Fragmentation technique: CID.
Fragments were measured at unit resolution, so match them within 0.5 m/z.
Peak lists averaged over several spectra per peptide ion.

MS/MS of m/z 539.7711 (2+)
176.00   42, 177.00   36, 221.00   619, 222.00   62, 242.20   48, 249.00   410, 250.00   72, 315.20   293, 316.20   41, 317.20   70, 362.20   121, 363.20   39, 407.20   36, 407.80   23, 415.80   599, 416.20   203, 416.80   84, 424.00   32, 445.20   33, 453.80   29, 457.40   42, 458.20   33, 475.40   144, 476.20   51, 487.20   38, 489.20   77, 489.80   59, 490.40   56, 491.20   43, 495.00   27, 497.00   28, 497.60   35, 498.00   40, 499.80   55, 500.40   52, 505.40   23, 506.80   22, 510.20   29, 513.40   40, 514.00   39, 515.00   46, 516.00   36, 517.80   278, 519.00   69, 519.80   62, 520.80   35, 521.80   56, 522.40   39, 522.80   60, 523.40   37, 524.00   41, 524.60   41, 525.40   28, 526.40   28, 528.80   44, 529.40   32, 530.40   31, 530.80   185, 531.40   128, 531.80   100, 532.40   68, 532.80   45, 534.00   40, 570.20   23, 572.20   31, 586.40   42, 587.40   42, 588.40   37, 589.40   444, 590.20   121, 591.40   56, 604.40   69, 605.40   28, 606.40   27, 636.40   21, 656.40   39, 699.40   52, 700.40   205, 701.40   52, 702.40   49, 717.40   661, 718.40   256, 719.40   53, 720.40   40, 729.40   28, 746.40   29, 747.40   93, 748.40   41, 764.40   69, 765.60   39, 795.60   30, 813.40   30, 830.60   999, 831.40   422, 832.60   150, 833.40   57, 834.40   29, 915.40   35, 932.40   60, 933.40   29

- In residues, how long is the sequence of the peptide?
  9 residues.

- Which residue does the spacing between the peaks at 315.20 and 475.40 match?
  A residue mass of 160.03, that of cysteine (C) with carbamidomethylation, matches the observed gap of 160.20.

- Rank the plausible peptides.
    TFIQNC(cam)PAK (prob. 99%)

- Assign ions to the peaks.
  221.00: a2
249.00: b2
315.20: y3
362.20: b3
363.20: b3 13C
415.80: y7++
475.40: y4
476.20: y4 13C
530.80: precursor-H2O++
586.40: b5-H2O
589.40: y5
604.40: b5
605.40: b5 13C
700.40: y6-NH3
701.40: y6-NH3 13C
717.40: y6
718.40: y6 13C
746.40: b6-H2O
747.40: b6-NH3
748.40: b6-NH3 13C
764.40: b6
765.60: b6 13C
830.60: y7
831.40: y7 13C
932.40: b8
933.40: b8 13C

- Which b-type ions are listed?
  b2, b3, b5, b6 and b8.